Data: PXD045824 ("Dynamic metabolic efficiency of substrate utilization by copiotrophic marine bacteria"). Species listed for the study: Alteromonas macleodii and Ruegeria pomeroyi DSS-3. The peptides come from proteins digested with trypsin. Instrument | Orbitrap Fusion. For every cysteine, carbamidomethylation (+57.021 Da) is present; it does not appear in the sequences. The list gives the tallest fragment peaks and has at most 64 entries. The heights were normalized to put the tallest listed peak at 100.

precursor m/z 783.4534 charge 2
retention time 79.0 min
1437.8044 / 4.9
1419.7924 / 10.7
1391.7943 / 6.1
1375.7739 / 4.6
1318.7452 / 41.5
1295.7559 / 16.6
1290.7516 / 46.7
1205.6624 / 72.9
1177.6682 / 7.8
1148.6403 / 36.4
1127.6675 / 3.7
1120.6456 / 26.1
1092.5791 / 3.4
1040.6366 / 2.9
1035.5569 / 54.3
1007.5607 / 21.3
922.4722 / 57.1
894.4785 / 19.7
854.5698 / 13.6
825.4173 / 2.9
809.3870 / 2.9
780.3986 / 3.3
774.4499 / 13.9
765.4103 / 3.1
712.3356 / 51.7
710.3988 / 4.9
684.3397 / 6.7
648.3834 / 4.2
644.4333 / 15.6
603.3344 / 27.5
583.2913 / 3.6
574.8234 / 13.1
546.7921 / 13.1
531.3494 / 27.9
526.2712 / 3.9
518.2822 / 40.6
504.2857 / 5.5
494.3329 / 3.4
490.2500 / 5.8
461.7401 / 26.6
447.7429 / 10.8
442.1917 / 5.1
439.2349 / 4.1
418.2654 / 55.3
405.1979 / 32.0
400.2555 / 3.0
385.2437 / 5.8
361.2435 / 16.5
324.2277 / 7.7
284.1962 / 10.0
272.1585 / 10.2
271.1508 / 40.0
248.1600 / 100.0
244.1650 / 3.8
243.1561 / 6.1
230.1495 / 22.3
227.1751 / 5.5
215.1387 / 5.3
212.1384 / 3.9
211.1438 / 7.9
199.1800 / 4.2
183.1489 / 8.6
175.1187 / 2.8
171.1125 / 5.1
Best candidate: GGRPASGEPILLGITK (confidence 99%)
Molecular formula: C69H120N20O21
Bond coverage: 12 of 15
Protein: DNA-directed RNA polymerase subunit beta' (rpoC, Q5LMQ6)
Species: Ruegeria pomeroyi
Stretches of unproven order: G1-R3, P4-A5
Fragment ions:
* 171.11 = internal LG
* 183.15 = internal PI-28
* 199.18 = internal IL-28
* 211.14 = internal PI
* 215.14 = internal IT
* 227.18 = internal IL
* 230.15 = y2-18
* 243.16 = a3
* 248.16 = y2
* 271.15 = b3
* 272.16 = internal GIT
* 284.20 = internal LLG
* 324.23 = internal PIL
* 361.24 = y3
* 385.24 = internal LGIT
* 400.26 = y4-18
* 405.20 = b9^2
* 418.27 = y4
* 442.19 = internal PASGE
* 461.74 = b10^2
* 494.33 = internal PILLG
* 518.28 = b11^2
* 526.27 = b6
* 531.35 = y5
* 574.82 = b12^2
* 583.29 = b7
* 603.33 = b13^2
* 644.43 = y6
* 648.38 = y13^2
* 684.34 = a8
* 710.40 = b15^2
* 712.34 = b8
* 774.45 = p-18^2
* 809.39 = b9
* 854.57 = y8
* 894.48 = a10
* 922.47 = b10
* 1007.56 = a11
* 1035.56 = b11
* 1040.64 = y10
* 1120.65 = a12
* 1127.67 = y11
* 1148.64 = b12
* 1177.67 = a13
* 1205.66 = b13
* 1290.75 = a14
* 1295.76 = y13
* 1318.75 = b14
* 1391.79 = a15
* 1419.79 = b15